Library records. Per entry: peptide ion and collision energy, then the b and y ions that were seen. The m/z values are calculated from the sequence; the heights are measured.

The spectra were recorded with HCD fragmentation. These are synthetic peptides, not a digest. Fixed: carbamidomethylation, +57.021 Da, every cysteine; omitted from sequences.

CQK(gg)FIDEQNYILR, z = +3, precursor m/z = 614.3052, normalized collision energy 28
175.119  0.36 y1
288.203  0.39 y2
289.096  0.13 b2
401.287  0.59 y3
403.730  0.11 y6++
453.711  0.10 b6++
531.234  0.12 b3
564.350  0.68 y4
678.303  0.25 b4
678.393  1.00 y5
720.814  0.11 b10++
776.910  0.12 y11++
791.387  0.39 b5
806.452  0.53 y6
906.414  0.19 b6
935.495  0.25 y7
1035.456  0.17 b7
1050.521  0.56 y8

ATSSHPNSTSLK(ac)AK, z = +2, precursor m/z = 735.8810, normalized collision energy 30
147.113  0.07 y1
173.092  0.02 b2
218.150  0.13 y2
388.255  0.12 y3
484.215  0.33 b5
494.277  0.04 y9++
501.340  0.03 y4
562.807  0.14 y10++
588.372  0.04 y5
606.323  0.06 y11++
627.310  0.02 b12++
649.839  0.14 y12++
689.419  0.03 y6
695.311  0.02 b7
700.362  0.07 y13++
776.451  0.06 y7
782.343  0.02 b8
883.390  0.02 b9
890.494  0.07 y8
970.422  0.03 b10
987.547  1.00 y9
1083.506  0.08 b11
1124.606  0.04 y10
1253.612  0.10 b12
1324.649  0.07 b13

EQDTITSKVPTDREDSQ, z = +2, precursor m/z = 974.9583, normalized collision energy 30
147.076  0.03 y1
234.108  0.01 y2
258.108  0.06 b2
373.135  0.04 b3
474.183  0.15 b4
587.267  0.04 b5
634.279  0.13 y5
681.828  0.03 y12++
688.315  0.06 b6
738.370  0.06 y13++
749.306  0.03 y6
788.894  0.08 y14++
800.894  0.03 b14++
846.408  0.08 y15++
850.354  0.03 y7
858.408  0.14 b15++
901.924  0.07 b16++
903.442  0.06 b8
910.437  0.04 y16++
947.406  1.00 y8
1002.510  0.30 b9
1046.475  0.31 y9
1174.570  0.13 y10
1261.602  0.23 y11
1315.638  0.03 b12
1362.650  0.31 y12
1475.734  0.04 y13

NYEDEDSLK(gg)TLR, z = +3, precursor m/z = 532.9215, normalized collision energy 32
175.119  0.30 y1
278.114  0.11 b2
288.203  0.19 y2
316.198  0.15 y4++
372.740  0.12 y5++
389.251  1.00 y3
407.156  0.09 b3
416.256  0.07 y6++
473.769  0.05 y7++
522.183  0.02 b4
538.291  0.03 y8++
595.804  0.15 y9++
631.389  0.86 y4
651.226  0.01 b5
660.326  0.04 y10++
744.473  0.22 y5
831.505  0.28 y6
946.532  0.25 y7
1075.574  0.07 y8
1190.601  0.07 y9

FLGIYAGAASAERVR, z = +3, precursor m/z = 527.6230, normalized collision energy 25
175.119  0.02 y1
261.160  0.11 b2
318.181  0.05 b3
359.204  0.01 y6++
430.241  0.02 y8++
431.265  0.01 b4
458.752  0.04 y9++
494.270  0.06 y10++
575.802  0.29 y11++
632.344  0.05 y12++
660.855  1.00 y13++
717.400  0.08 y6

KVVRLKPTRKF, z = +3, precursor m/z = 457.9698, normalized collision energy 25
166.086  0.01 y1
228.171  0.02 b2
294.181  0.02 y2
324.695  0.26 y5++
362.763  0.27 b6++
411.290  0.01 b7++
523.335  0.02 y8++
539.864  0.06 b9++
551.330  0.02 y4
572.869  0.55 y9++
596.424  0.10 b5
622.404  1.00 y10++
648.383  0.37 y5
724.519  0.07 b6
776.478  0.01 y6

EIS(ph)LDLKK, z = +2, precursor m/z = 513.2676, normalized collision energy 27
147.113  0.68 y1
243.134  0.20 b2
275.208  0.33 y2
308.705  0.02 y5++
388.292  0.59 y3
392.204  0.17 y6++
410.132  0.04 b3
448.746  0.06 y7++
503.319  1.00 y4
616.403  0.25 y5
638.243  0.05 b5
783.401  0.60 y6
879.422  0.06 b7

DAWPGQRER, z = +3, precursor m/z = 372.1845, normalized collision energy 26
175.119  0.04 y1
187.071  0.02 b2
323.175  0.02 y5++
371.701  1.00 y6++
464.741  0.27 y7++
500.260  0.02 y8++

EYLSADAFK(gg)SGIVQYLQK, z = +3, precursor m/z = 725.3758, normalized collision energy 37
147.113  0.28 y1
275.171  0.46 y2
293.113  0.75 b2
388.255  0.53 y3
406.197  0.05 b3
551.319  0.68 y4
639.364  0.09 y10++
679.377  0.53 y5
712.898  0.06 y11++
748.417  0.04 y12++
778.446  0.75 y6
841.449  0.04 y14++
891.530  0.15 y7
948.551  0.50 y8
1035.583  1.00 y9
1277.721  0.21 y10
1424.790  0.07 y11
1495.827  0.03 y12

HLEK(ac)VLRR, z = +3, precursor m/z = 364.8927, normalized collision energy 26
175.119  0.09 y1
251.150  0.09 b2
275.653  0.02 b4++
357.243  0.09 y5++
380.193  0.01 b3
421.764  0.44 y6++
459.780  0.02 b7++
478.306  1.00 y7++
550.298  0.05 b4
649.367  0.01 b5

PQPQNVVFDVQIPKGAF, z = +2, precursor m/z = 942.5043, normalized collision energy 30
166.086  0.02 y1
226.119  0.77 b2
422.240  0.07 y4
451.230  0.04 b4
519.293  1.00 y5
565.273  0.04 b5
632.377  0.10 y6
664.341  0.11 b6
760.435  0.04 y7
763.410  0.05 b7
829.949  0.13 y15++
859.504  0.05 y8
859.965  0.02 b16++
910.478  0.03 b8
974.531  0.04 y9
1025.505  0.04 b9
1121.599  0.09 y10
1124.573  0.03 b10
1220.667  0.09 y11
1252.632  0.04 b11
1319.736  0.02 y12
1365.716  0.03 b12
1433.779  0.04 y13
1658.890  0.08 y15

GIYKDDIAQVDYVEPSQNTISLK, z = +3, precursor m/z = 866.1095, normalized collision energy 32
147.113  0.07 y1
171.113  0.07 b2
260.197  0.05 y2
334.176  0.02 b3
347.229  0.17 y3
438.727  0.08 b8++
460.313  0.06 y4
462.271  0.02 b4
494.277  0.30 y9++
502.756  0.13 b9++
552.290  0.05 b10++
561.361  0.06 y5
577.298  0.05 b5
609.804  0.04 b11++
675.404  0.10 y6
692.325  0.12 b6
803.462  0.06 y7
805.409  0.27 b7
876.446  0.22 b8
890.494  0.12 y8
987.547  1.00 y9
1004.505  0.21 b9
1103.573  0.06 b10
1116.589  0.30 y10
1215.658  0.13 y11
1218.600  0.29 b11
1378.721  0.05 y12
1381.663  0.07 b12
1480.732  0.02 b13
1493.748  0.06 y13
1609.774  0.02 b14

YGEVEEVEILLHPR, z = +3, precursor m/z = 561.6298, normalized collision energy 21
205.119  0.01 y3++
221.092  0.28 b2
261.661  0.02 y4++
272.172  0.11 y2
318.203  0.04 y5++
350.135  0.30 b3
374.745  0.04 y6++
409.231  0.15 y3
439.266  0.05 y7++
449.203  0.12 b4
488.801  0.09 y8++
522.315  0.14 y4
553.322  0.20 y9++
578.246  0.03 b5
617.843  0.66 y10++
635.399  0.10 y5
667.377  0.75 y11++
706.359  0.04 b12++
707.288  0.02 b6
731.899  0.59 y12++
748.483  0.05 y6
760.409  1.00 y13++
806.357  0.02 b7
877.525  0.04 y7
935.399  0.07 b8
1048.483  0.06 b9
1161.567  0.02 b10

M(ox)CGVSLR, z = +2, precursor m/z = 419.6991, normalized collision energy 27
175.119  0.12 y1
288.203  0.12 y2
308.073  0.19 b2
346.181  0.05 y6++
365.095  0.07 b3
375.235  0.49 y3
464.163  0.02 b4
474.303  0.23 y4
531.325  1.00 y5
691.356  0.33 y6